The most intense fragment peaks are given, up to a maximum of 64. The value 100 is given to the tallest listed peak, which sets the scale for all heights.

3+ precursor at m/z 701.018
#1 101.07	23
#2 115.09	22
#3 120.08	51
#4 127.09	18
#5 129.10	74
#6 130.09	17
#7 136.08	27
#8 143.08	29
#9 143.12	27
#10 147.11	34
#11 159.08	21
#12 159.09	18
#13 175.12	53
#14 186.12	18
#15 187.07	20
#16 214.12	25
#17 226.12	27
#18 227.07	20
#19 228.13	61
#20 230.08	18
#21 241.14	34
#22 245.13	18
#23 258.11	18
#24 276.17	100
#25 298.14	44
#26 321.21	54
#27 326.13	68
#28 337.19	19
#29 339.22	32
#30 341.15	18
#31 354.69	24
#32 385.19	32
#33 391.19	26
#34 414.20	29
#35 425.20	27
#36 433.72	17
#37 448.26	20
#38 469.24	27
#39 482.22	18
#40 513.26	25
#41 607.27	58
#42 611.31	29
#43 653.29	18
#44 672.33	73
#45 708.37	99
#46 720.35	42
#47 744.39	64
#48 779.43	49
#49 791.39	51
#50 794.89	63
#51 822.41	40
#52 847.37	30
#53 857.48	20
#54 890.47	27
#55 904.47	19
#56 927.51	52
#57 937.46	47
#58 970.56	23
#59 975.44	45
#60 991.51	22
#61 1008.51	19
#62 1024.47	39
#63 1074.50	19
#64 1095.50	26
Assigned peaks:
  101.07 immonium Q
  159.08 a2
  175.12 y1
  187.07 b2
  276.17 y2
  341.15 internal PQD
  391.19 y3
  414.20 b4
  469.24 internal PQDK
  513.26 b5
  607.27 y5
  720.35 y6
  791.39 y7
  794.89 y14++
  904.47 y8
  991.51 y9
Matches:
#1 ADLNVPQDKESLAITDDTR (0.99)
Molecular formula: C87H145N25O35
Backbone bonds with an ion: 11 of 18
Protein match: Phosphoglycerate kinase (D9Q98_003225, A0A9D4TS37)
Residues: 23-41
Taxon: Chlorella vulgaris
Measured neutral mass: 2100.032 Da
Order not shown by the fragments: A1-D2, L3-N4, P6-E10, T15-D16

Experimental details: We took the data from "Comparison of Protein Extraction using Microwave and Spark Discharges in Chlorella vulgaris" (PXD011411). The sample was taken from Chlorella vulgaris. The study compares protein extraction from the green alga Chlorella vulgaris by classical microwave treatment and by a self-developed spark discharge (plasma), and looks at protein modifications to judge which method is gentler. Proteins were recovered from the supernatant and the pellet, processed either directly after treatment or after 2 h incubation on ice. Experimental condition: material: whole cells; treatment: spark discharge; extract: pellet; time: directly processed. The peptides come from proteins digested with trypsin. Run on Q Exactive, fragmented with HCD.